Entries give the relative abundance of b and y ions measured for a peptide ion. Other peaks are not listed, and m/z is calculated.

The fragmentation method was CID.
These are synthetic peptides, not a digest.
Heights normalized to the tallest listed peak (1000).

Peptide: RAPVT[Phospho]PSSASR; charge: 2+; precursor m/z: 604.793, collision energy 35
175.119/20 <y1>
228.146/60 <b2>
254.130/10 <y5(2+)>
262.151/10 <y2>
325.198/20 <b3>
333.188/20 <y3>
420.220/50 <y4>
424.267/40 <b4>
442.697/20 <y8(2+)>
491.224/30 <y9(2+)>
507.252/1000 <y5>
526.742/30 <y10(2+)>
884.387/30 <y8>
981.440/70 <y9>

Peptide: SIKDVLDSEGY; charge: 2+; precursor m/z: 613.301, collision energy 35
182.081/110 <y1>
201.123/50 <b2>
239.103/400 <y2>
329.218/30 <b3>
368.145/90 <y3>
429.732/20 <b8(2+)>
444.245/50 <b4>
455.177/380 <y4>
494.253/50 <b9(2+)>
522.764/180 <b10(2+)>
543.314/510 <b5>
569.785/10 <y10(2+)>
570.204/740 <y5>
656.398/1000 <b6>
683.288/450 <y6>
771.425/630 <b7>
782.357/40 <y7>
858.457/180 <b8>
897.384/150 <y8>
987.499/640 <b9>
1025.479/330 <y9>
1044.521/380 <b10>

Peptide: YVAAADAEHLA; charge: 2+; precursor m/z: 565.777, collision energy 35
263.139/300 <b2>
334.176/140 <b3>
340.198/40 <y3>
405.213/100 <b4>
434.712/40 <y9(2+)>
464.712/40 <b9(2+)>
469.241/50 <y4>
476.250/110 <b5>
521.254/130 <b10(2+)>
540.278/70 <y5>
591.277/40 <b6>
655.305/220 <y6>
662.314/30 <b7>
726.342/300 <y7>
791.357/40 <b8>
797.379/240 <y8>
868.416/1000 <y9>
928.416/60 <b9>
967.484/10 <y10>

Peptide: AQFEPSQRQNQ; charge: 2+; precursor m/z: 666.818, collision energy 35
200.103/50 <b2>
261.119/40 <y2>
347.171/160 <b3>
389.178/30 <y3>
429.215/160 <y7(2+)>
476.214/300 <b4>
493.736/10 <y8(2+)>
536.762/10 <b9(2+)>
545.279/130 <y4>
567.270/330 <y9(2+)>
593.784/190 <b10(2+)>
631.300/50 <y10(2+)>
660.299/10 <b6>
673.338/20 <y5>
760.370/20 <y6>
788.357/40 <b7>
857.422/1000 <y7>
944.458/50 <b8>
986.465/180 <y8>
1072.517/70 <b9>
1133.533/150 <y9>
1186.560/60 <b10>

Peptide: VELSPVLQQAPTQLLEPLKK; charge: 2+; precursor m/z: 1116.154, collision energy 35
429.234/20 <b4>
485.345/300 <y4>
526.287/20 <b5>
614.387/70 <y5>
619.379/10 <y11(2+)>
625.356/50 <b6>
683.409/20 <y12(2+)>
727.471/70 <y6>
738.440/100 <b7>
747.438/10 <y13(2+)>
803.980/80 <y14(2+)>
840.555/70 <y7>
853.514/20 <y15(2+)>
866.498/110 <b8>
902.041/1000 <y16(2+)>
945.557/340 <y17(2+)>
968.614/30 <y8>
994.557/150 <b9>
1002.099/340 <y18(2+)>
1043.101/50 <b19(2+)>
1065.594/200 <b10>
1066.620/130 <y19(2+)>
1069.662/20 <y9>
1162.647/20 <b11>
1166.714/710 <y10>
1237.751/510 <y11>
1263.694/20 <b12>
1365.810/230 <y12>
1391.753/30 <b13>
1493.869/180 <y13>
1504.837/40 <b14>
1606.953/170 <y14>
1617.921/50 <b15>
1706.021/20 <y15>
1746.964/130 <b16>
1803.074/120 <y16>
1957.100/20 <b18>